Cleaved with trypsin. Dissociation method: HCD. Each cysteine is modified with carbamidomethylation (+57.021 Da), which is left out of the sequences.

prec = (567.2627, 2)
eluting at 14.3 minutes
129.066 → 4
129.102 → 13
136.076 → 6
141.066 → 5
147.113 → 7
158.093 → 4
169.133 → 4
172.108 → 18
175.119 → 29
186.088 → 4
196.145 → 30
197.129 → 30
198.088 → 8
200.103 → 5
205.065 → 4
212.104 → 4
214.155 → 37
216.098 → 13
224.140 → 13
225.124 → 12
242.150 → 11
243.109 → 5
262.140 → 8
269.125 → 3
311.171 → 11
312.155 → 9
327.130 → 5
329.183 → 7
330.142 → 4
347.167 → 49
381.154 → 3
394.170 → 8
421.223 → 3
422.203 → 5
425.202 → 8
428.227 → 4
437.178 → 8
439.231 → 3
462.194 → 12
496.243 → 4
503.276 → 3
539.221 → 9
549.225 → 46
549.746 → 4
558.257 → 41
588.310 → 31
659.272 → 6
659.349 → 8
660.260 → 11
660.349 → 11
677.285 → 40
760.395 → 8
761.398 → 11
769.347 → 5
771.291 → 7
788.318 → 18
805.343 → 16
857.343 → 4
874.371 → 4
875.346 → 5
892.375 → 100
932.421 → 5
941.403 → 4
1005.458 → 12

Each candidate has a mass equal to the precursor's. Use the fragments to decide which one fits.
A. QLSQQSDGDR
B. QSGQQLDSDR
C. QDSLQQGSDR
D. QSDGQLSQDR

A. Series b and y, matched ions: 10 for A, 3 for B, 2 for C and 3 for D.

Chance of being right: 99%
Assignments: 158.093 y1-NH3+, 175.119 y1+, 198.088 internal SQ-H2O, 214.155 a2+, 216.098 internal SQ, 224.140 b2-H2O+, 225.124 b2-NH3+, 242.150 b2+, 311.171 b3-H2O+, 312.155 b3-NH3+, 329.183 b3+, 330.142 y3-NH3+, 347.167 y3+, 394.170 y7-H2O++, 439.231 b4-H2O+, 462.194 y4+, 549.225 y5+, 558.257 precursor-H2O++, 659.272 y6-H2O+, 660.260 y6-NH3+, 677.285 y6+, 769.347 b7-H2O+, 788.318 y7-NH3+, 805.343 y7+, 874.371 y8-H2O+, 875.346 y8-NH3+, 892.375 y8+, 941.403 b9-H2O+, 1005.458 y9+